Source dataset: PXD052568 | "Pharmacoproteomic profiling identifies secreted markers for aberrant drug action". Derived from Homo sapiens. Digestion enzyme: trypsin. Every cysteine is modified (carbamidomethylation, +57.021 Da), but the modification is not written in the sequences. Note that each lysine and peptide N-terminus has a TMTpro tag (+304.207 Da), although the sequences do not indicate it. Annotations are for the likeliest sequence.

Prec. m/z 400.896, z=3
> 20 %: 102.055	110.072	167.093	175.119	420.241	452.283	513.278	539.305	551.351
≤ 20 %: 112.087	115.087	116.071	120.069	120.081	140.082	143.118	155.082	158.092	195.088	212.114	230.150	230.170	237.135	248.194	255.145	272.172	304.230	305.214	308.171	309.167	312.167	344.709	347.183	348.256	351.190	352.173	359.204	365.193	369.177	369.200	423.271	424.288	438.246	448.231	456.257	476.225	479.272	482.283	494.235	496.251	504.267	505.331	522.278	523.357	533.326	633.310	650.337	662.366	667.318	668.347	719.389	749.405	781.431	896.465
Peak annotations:
y1 +R: 175.12
y2 +P: 272.17
y3 +S: 359.20
y4 +P: 456.26
y5 +G: 513.28
y6 +H: 650.34
y7 +V: 749.41
b1 +F: 452.28
b2 +V: 551.35
b3++ +H: 344.71
y1-NH3: 158.09
y2-NH3: 255.15
y4-H2O: 438.25
y5-NH3: 496.25
y6-NH3: 633.31
a1: 424.29
a2: 523.36
internal-GP: 155.08
internal-HG-CO: 167.09
internal-HG: 195.09
internal-VH: 237.14
imm(H): 110.07
imm(R-NH3): 112.09
imm(F): 120.08
tag ion: 305.21
Peptide matches:
- FVHGPSPR	fairly confident
Molecular formula: C49[13C]7H86N14[15N]2O13
Explained intensity: 64%
Cleavages seen: 7 of 7
From protein: Zinc finger CCCH domain-containing protein 13 (ZC3H13, Q5T200)
Position in protein: 59-66
Precursor neutral mass: 1199.666 Da
Residues the ladder does not order: none